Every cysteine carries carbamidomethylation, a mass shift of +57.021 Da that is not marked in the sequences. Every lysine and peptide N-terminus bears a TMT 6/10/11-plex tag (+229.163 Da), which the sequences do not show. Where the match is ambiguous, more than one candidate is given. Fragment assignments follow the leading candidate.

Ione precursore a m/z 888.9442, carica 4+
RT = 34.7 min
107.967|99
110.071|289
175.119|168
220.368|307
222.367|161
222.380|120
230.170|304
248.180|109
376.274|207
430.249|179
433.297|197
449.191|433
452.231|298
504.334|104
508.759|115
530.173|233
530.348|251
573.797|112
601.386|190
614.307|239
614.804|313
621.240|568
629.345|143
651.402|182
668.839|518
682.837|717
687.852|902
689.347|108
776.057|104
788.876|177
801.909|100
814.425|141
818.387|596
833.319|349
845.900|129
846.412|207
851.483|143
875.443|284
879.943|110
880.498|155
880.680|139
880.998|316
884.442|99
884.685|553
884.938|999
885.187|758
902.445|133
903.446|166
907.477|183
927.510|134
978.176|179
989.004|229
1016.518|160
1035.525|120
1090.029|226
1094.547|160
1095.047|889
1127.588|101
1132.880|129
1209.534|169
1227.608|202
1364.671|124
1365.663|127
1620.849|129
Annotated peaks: 175.119 -> y1 | 449.191 -> y3 | 621.240 -> y5 | 833.319 -> y7 | 687.852 -> y10^2 | 801.909 -> y12^2 | 875.443 -> y13^2 | 989.004 -> y15^2 | 1095.047 -> y17^2 | 776.057 -> y18^3 | 846.412 -> y20^3 | 1016.518 -> b6 | 508.759 -> b6^2 | 1227.608 -> b8 | 614.307 -> b8^2 | 1364.671 -> b9 | 682.837 -> b9^2 | 788.876 -> b11^2 | 845.900 -> b12^2 | 902.445 -> b13^2 | 1090.029 -> b16^2 | 907.477 -> b19^3 | 978.176 -> b21^3 | 1035.525 -> b23^3 | 884.685 -> p-NH3^4 | 110.071 -> imm(H) | 230.170 -> whole tag | 614.804 -> b8^2 iso1 | 884.938 -> p-NH3^4 iso1 | 885.187 -> p-NH3^4 iso2 | 1365.663 -> b9 iso1
Call: RLCENNPNHPN[Deamidated]NIFIDAIKPDGDNCR
Est. probability: 0.98
Lower-ranked matches: none in contention
Modifications: deamidation on N11; Precursor mass error: +2.1 ppm; Intensity explained: 62%; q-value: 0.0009; Source protein: Adenylate kinase (adk, A0A6P1ZIH6); Position in protein: 127-152; Protein's organism: Oceanidesulfovibrio marinus; Measured neutral mass: 3551.748 Da; Stretches of unproven order: R1-N6, P7-N8, P10-N11, I15-D16, A17-K19, P20-D21, G22-D23, N24-C25

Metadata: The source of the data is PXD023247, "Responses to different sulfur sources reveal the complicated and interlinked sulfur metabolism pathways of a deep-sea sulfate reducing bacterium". Sample: Oceanidesulfovibrio marinus. The peptides result from digestion with trypsin. Note that the data were acquired on Q Exactive Plus with HCD fragmentation.